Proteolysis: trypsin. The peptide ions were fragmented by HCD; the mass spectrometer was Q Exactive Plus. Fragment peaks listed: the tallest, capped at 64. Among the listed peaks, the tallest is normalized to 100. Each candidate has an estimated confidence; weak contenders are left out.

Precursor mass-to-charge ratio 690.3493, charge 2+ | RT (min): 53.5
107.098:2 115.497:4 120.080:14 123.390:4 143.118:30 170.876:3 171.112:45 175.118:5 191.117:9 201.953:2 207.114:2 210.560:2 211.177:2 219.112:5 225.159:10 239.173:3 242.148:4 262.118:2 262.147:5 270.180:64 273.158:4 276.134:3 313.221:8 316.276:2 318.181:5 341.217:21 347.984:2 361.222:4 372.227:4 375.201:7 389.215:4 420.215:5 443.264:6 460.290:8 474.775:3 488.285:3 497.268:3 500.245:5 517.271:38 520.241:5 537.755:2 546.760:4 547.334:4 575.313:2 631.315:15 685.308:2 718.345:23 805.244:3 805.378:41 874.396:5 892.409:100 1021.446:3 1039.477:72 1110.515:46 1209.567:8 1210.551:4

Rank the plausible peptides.
GIVAFSSSNPGTSR
Estimated probability: 99%

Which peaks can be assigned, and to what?
120.080 (F immonium), 143.118 (a(2)), 171.112 (b(2)), 175.118 (y(1)), 191.117 (int(AF-CO)), 219.112 (int(AF)), 262.147 (y(2)), 270.180 (b(3)), 313.221 (a(4)), 318.181 (int(VAF)), 341.217 (b(4)), 420.215 (y(4)), 460.290 (a(5)), 488.285 (b(5)), 500.245 (y(5)-NH3), 517.271 (y(5)), 520.241 (y(10) 2+), 546.760 (y(11)-H2O 2+), 575.313 (b(6)), 631.315 (y(6)), 718.345 (y(7)), 805.378 (y(8)), 874.396 (y(9)-H2O), 892.409 (y(9)), 1039.477 (y(10)), 1110.515 (y(11))

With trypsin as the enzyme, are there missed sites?
Zero missed sites.

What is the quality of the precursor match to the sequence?
Taking 690.3493 as the calculated m/z, the error equals 0.0 ppm.